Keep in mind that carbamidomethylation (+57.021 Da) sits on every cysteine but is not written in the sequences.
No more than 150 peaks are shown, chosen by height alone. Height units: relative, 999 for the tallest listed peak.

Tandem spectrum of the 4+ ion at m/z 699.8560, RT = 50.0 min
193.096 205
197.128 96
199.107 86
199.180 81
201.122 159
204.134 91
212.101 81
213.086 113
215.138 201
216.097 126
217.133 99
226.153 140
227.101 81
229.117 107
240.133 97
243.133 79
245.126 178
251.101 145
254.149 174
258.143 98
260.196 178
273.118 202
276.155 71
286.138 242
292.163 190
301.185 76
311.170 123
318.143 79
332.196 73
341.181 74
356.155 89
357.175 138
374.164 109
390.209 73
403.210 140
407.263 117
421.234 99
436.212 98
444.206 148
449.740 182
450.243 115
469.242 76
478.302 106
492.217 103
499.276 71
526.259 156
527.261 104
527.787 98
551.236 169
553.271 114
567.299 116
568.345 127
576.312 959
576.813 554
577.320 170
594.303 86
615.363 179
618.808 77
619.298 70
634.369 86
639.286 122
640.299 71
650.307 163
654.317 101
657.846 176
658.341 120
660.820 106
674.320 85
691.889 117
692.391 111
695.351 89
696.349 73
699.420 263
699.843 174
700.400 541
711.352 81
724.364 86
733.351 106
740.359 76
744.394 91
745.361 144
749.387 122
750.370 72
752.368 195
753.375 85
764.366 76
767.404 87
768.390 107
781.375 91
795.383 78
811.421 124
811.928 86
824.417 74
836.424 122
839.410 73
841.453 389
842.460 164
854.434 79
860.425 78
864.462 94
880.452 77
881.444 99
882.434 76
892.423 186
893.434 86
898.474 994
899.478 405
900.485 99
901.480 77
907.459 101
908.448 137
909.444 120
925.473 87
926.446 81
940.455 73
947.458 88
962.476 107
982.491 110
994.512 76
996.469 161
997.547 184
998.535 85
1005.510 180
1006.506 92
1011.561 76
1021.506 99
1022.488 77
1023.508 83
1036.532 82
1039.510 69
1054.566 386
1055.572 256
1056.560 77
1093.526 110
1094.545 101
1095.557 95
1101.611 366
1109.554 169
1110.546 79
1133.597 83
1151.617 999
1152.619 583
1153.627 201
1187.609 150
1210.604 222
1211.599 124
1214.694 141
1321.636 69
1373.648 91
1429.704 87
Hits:
* SGQTLNTHSISAGLDYPGVGPEHAFLK	firm, 99%
Mods: none
Chemical formula: C124H190N34O40
Cleavages seen: 17 of 26
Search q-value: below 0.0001
Protein: tryptophan synthase (PTTT1_LOCUS4476, A0A8J9X0N1)
Precursor neutral mass: 2795.395 Da
Residues the ladder does not order: S1-Q3, L5-H8, S11-L14, L26-K27
Fragment ions: 197.128 -> internal TL-H2O | 199.107 -> internal PE-CO | 201.122 -> internal SI | 204.134 -> y3²⁺ | 215.138 -> internal TL | 216.097 -> internal NT | 227.101 -> internal PE | 229.117 -> internal LD | 245.126 -> a3 | 254.149 -> internal PGV | 260.196 -> y2 | 273.118 -> b3 | 286.138 -> internal GLD | 311.170 -> internal PGVG | 318.143 -> internal YPG | 332.196 -> internal AFL | 356.155 -> b4-H2O | 357.175 -> internal AGLD | 374.164 -> b4 | 407.263 -> y3 | 421.234 -> y7²⁺ | 449.740 -> y8²⁺ | 450.243 -> y8²⁺ isotope | 469.242 -> b5-H2O | 478.302 -> y4 | 499.276 -> y9²⁺ | 527.787 -> y10²⁺ | 567.299 -> y11-H2O²⁺ | 576.312 -> y11²⁺ | 576.813 -> y11²⁺ isotope | 577.320 -> y11²⁺ 2nd isotope | 615.363 -> y5 | 618.808 -> b13-H2O²⁺ | 619.298 -> b13-NH3²⁺ | 657.846 -> y12²⁺ | 695.351 -> precursor-H2O⁴⁺ | 733.351 -> b15-NH3²⁺ | 744.394 -> y6 | 824.417 -> y7-NH3 | 839.410 -> b8 | 841.453 -> y7 | 842.460 -> y7 isotope | 880.452 -> y8-H2O | 881.444 -> y8-NH3 | 898.474 -> y8 | 899.478 -> y8 isotope | 900.485 -> y8 2nd isotope | 926.446 -> b9 | 997.547 -> y9 | 1021.506 -> b10-H2O | 1022.488 -> b10-NH3 | 1039.510 -> b10 | 1054.566 -> y10 | 1055.572 -> y10 isotope | 1133.597 -> y11-H2O | 1151.617 -> y11 | 1152.619 -> y11 isotope | 1153.627 -> y11 2nd isotope | 1429.704 -> y13

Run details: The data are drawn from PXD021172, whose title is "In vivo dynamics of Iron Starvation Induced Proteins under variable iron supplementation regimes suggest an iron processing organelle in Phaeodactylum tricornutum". The analysed material came from Phaeodactylum tricornutum. Recorded for this sample: material: cells. Proteins were cut into peptides with trypsin. The spectra were recorded on Q Exactive Plus.